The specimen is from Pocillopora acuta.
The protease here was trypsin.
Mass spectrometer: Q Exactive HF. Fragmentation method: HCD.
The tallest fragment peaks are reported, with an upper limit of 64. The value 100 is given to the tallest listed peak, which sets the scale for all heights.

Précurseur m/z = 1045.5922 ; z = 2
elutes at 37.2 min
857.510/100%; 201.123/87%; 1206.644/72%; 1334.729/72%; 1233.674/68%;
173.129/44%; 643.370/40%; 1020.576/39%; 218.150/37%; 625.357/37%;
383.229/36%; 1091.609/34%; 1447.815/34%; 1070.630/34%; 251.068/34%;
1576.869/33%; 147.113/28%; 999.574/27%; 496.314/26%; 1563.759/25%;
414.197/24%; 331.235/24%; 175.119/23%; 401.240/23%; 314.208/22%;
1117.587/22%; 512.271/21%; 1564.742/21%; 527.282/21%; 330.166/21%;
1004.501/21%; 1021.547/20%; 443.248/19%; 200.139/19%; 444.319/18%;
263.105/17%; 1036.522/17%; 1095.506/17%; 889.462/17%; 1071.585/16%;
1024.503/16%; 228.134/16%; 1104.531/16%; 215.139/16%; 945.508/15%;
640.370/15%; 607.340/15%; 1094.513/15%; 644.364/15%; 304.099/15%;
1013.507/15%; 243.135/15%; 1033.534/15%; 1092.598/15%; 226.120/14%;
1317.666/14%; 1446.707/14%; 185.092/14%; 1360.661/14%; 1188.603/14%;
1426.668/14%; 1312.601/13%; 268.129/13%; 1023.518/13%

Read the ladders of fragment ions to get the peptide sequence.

The 2+ precursor at m/z 1045.5922 corresponds to a neutral mass of 2089.170 Da.

Starting from water plus a proton (19.018), the y series reads from the C-terminus:
y1 147.113: +128.095 = K
y2 218.150: +71.037 = A
y3 331.235: +113.085 = L/I
y4 444.319: +113.084 = L/I
y(n) 857.510: +413.191 = an open gap
y(n) 1020.576: +163.066 = Y
y(n) 1091.609: +71.033 = A
y(n) 1206.644: +115.035 = D
y(n) 1334.729: +128.085 = K
y(n) 1447.815: +113.086 = L/I
y(n) 1576.869: +129.054 = E
Spacing between the final y ion and MH+: 513.31 = an open gap

The b ladder begins at 1.007 (a proton) and is read from the N-terminus:
b2 201.123: +200.116 = a gap that could be L/I + S, or T + V
b3 314.208: +113.085 = L/I
b4 401.240: +87.032 = S
b6 643.370: +242.130 = a gap that could be E + L/I, or K + N
b(n) 999.574: +356.204 = an open gap
b(n) 1233.674: +234.100 = a gap that could be A + Y, or F + S, or H + P

Given the precursor mass, the b ion at 401.240 and the y ion at 1576.869 break bonds that are 113.08 apart: L/I

From these steps alone: {200.116}LSLELKDAY{413.191}LLAK. L is written for L/I.

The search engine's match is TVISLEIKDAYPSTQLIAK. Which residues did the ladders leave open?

200.116 Da is TV, whose residues add up to 200.116.
413.191 Da is PSTQ, whose residues add up to 413.191.
Calculated mass 2089.167 Da; observed 2089.170 Da.

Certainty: very strong, 99%
Peak labels: 147.113 y1, 173.129 a2, 185.092 internal PS, 200.139 y2-H2O, 201.123 b2, 215.139 internal LE-CO, 218.150 y2, 243.135 internal LE, 314.208 b3, 330.166 internal SLE, 331.235 y3, 383.229 b4-H2O, 401.240 b4, 414.197 internal PSTQ, 443.248 internal ISLE, 444.319 y4, 496.314 b5-H2O, 527.282 internal PSTQL, 625.357 b6-H2O, 640.370 internal PSTQLI, 643.370 b6, 857.510 y8, 999.574 b9, 1020.576 y9, 1091.609 y10, 1206.644 y11, 1233.674 b11, 1334.729 y12, 1447.815 y13, 1576.869 y14